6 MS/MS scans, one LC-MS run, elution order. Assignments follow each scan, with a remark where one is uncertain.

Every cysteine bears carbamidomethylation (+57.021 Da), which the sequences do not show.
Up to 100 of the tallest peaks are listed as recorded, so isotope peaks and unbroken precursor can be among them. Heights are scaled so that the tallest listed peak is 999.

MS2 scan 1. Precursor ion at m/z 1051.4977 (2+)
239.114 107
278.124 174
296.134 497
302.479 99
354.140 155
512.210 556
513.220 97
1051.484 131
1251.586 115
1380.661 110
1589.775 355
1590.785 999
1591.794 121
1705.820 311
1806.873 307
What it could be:
1. SAHTDPIETLTTEQSWER selected as M+1 (60%)
2. something unlisted (40%)
Neutral mass: 2100.981 Da (M+1 peak)
Peak assignments:
239.114,internal HT
278.124,b3-H2O
296.134,b3
354.140,internal HTD
512.210,b5
1589.775,y13
1590.785,y13 13C
1591.794,y13 13C2

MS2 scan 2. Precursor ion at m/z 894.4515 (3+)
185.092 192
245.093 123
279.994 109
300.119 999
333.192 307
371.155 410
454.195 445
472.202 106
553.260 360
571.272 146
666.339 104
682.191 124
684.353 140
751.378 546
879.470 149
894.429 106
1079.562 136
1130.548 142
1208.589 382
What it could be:
1. VAPSDATVITGAEM(ox)IEAEKPYSAWK selected as M+1 (60%)
2. something unlisted (40%)
Neutral mass: 2680.333 Da (M+1 peak)
Peak assignments:
300.119,internal PSD
333.192,y2
371.155,internal APSD
472.202,internal PSDAT
571.272,internal PSDATV
751.378,y6
879.470,y7
1079.562,y9
1130.548,b22-NH3 2+
1208.589,y10

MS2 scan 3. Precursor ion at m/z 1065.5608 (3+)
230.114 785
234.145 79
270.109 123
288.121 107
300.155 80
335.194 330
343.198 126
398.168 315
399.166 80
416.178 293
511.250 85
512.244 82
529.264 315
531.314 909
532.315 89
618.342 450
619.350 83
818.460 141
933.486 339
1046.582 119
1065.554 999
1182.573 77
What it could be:
1. GETQILGVTTLNMLKM(ox)EQQIDSLSPITSK selected as M+3 (30%)
2. GETQILGVTTLNM(ox)LKMEQQIDSLSPITSK selected as M+3 (25%)
3. something unlisted (45%)
The peaks do not settle the modification site.
Neutral mass: 3193.661 Da (M+3 peak)
Peak assignments for the first candidate:
234.145,y2
270.109,b3-H2O
288.121,b3
335.194,y3
343.198,internal TQI
398.168,b4-H2O
416.178,b4
511.250,b5-H2O
512.244,b5-NH3
529.264,b5

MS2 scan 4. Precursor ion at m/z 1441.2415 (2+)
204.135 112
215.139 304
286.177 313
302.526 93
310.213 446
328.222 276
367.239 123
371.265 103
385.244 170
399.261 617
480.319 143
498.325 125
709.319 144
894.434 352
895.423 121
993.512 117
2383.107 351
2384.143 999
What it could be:
1. LTLAVPEYSELNSIEDLVGKGGEFDGK selected as M+1 (85%)
2. something unlisted (15%)
Modifications: none; Neutral mass: 2880.468 Da (M+1 peak)
Peak assignments:
204.135,y2
215.139,b2
286.177,internal TLA
310.213,b3-H2O
328.222,b3
371.265,a4
385.244,internal TLAV
399.261,b4
480.319,b5-H2O
498.325,b5
709.319,y7
894.434,y9
993.512,y10
2383.107,y22

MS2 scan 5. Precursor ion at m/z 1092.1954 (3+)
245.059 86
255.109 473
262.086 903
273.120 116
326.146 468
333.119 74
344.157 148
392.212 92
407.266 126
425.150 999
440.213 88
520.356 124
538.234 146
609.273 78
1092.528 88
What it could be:
1. M(ox)NYLASPPLVIAYALAGSMHFDFEN(deam)DALGK selected as M+2 (45%)
2. M(ox)NYLASPPLVIAYALAGSMHFDFENDALGK selected as M+3 (15%)
3. something unlisted (40%)
A deamidated peptide is hard to tell from a heavier isotope of the unmodified one.
Neutral mass: 3273.564 Da (M+2 peak)
Peak assignments for the first candidate:
245.059,b2-NH3
262.086,b2
407.266,internal PPLV
425.150,b3
538.234,b4
609.273,b5

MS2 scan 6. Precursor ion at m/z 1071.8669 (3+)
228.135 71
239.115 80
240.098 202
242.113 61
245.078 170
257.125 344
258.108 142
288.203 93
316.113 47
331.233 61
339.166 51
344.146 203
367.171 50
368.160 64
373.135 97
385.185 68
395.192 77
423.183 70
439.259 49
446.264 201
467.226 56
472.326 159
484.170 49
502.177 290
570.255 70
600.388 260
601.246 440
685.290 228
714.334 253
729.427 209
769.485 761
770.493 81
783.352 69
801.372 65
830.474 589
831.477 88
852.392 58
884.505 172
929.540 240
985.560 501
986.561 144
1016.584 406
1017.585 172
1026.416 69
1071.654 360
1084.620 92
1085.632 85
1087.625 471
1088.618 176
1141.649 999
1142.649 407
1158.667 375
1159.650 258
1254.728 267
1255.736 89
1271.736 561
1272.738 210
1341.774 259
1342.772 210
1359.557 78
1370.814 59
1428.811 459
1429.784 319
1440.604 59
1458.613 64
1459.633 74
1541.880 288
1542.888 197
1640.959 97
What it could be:
1. TTGYFDPDEFDAVQQQVLAASVTEGAALLR selected as M+1 (95%)
Modifications: none; Neutral mass: 3212.579 Da (M+1 peak)
Peak assignments:
240.098,internal EGA-H2O
242.113,b3-H2O
258.108,internal EGA
288.203,y2
368.160,internal GYF
385.185,internal QQQ
395.192,a4
423.183,b4
472.326,y4
570.255,b5
600.388,y6
685.290,b6
729.427,y7
830.474,y8
831.477,y8 13C
929.540,y9
1016.584,y10
1017.585,y10 13C
1026.416,b9
1087.625,y11
1141.649,y12-NH3
1142.649,y12-NH3 13C
1158.667,y12
1254.728,y13-NH3
1255.736,y13-NH3 13C
1271.736,y13
1272.738,y13 13C
1359.557,b12
1370.814,y14
1440.604,b13-H2O
1458.613,b13

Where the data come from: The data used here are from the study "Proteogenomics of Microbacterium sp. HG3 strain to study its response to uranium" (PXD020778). Organism: Microbacterium sp. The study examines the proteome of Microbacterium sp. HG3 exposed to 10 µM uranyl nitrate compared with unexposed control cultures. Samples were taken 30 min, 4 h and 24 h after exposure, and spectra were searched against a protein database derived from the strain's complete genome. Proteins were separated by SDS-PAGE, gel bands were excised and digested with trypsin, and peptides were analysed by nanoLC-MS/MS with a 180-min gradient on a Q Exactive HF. Digested with trypsin. Which instrument? Q Exactive HF.